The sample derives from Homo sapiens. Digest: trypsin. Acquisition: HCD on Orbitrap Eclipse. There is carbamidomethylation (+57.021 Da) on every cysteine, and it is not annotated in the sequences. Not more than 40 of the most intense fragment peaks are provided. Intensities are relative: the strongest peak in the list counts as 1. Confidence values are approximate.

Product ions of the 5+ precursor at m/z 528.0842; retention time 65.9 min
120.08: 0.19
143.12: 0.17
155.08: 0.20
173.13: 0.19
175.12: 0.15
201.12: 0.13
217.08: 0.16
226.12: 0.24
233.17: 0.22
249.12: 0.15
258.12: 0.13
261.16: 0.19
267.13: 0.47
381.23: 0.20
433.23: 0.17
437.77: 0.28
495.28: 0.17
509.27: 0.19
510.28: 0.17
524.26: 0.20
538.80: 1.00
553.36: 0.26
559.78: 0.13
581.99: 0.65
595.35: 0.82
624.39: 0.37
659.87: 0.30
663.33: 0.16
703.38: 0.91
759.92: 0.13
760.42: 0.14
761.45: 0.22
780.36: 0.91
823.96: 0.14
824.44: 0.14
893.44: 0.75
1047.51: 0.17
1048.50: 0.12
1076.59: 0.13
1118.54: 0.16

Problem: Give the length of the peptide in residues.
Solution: Its length is 24 residues.

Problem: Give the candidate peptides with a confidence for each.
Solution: AVEHLDDLPGALSELSDLHAHKLR
Reliability: firm

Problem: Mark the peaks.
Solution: 143.12 -> a2, 155.08 -> internal PG, 173.13 -> internal LS-28, 175.12 -> y1, 201.12 -> internal LS, 217.08 -> internal SE, 226.12 -> internal PGA, 381.23 -> y6^2+, 437.77 -> y7^2+, 495.28 -> y8^2+, 524.26 -> b10^2+, 538.80 -> y9^2+, 553.36 -> y4, 559.78 -> b11^2+, 581.99 -> y16^3+, 595.35 -> y10^2+, 624.39 -> y5, 659.87 -> y11^2+, 703.38 -> y12^2+, 759.92 -> y13^2+, 760.42 -> y13^2+ M+1, 761.45 -> y6, 780.36 -> b7, 823.96 -> y15^2+, 893.44 -> b8, 1047.51 -> b10, 1076.59 -> y9, 1118.54 -> b11